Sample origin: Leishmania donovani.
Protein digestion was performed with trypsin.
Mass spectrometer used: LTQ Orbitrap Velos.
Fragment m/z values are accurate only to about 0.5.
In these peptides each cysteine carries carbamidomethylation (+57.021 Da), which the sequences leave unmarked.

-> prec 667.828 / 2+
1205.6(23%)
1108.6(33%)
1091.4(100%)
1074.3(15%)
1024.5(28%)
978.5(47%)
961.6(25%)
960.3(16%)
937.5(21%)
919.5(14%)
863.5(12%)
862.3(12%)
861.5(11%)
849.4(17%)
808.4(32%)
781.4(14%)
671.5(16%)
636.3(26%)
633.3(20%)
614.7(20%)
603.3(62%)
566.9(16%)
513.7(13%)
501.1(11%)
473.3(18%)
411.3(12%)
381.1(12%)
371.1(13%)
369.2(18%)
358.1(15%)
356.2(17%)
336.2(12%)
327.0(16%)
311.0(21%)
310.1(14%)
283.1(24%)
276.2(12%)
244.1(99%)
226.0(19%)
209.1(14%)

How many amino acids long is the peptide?
Peptide length = 11 residues.

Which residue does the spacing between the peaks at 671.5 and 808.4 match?
The residue matching the gap of 136.9 is histidine (H), residue mass 137.1.

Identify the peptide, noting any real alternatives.
YFSEHGQEIPK 99%

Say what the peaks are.
244.1: y2
283.1: a2
311.0: b2
336.2: y6 2+
636.3: a5
671.5: y6
808.4: y7
849.4: b7
919.5: y8-H2O
937.5: y8
960.3: b8-H2O
978.5: b8
1024.5: y9
1074.3: b9-NH3
1091.4: b9

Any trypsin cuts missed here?
No missed cleavages.